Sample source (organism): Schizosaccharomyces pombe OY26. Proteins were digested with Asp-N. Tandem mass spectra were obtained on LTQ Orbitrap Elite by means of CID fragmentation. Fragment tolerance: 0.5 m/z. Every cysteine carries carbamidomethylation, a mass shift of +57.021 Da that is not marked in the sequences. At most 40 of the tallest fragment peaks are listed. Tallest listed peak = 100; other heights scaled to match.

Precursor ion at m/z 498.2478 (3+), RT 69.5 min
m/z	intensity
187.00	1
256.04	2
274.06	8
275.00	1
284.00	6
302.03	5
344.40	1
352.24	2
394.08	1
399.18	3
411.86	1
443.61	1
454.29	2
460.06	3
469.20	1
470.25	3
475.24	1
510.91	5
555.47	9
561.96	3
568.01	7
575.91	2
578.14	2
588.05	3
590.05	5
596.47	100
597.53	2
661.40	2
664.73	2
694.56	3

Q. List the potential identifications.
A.
#1 DWGNAYVREINR (confident)

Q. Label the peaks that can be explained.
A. [(274.06, "a2"), (284.00, "b2-H2O"), (302.03, "b2"), (460.06, "y11^3+"), (510.91, "y8^2+"), (568.01, "y9^2+"), (596.47, "y10^2+")]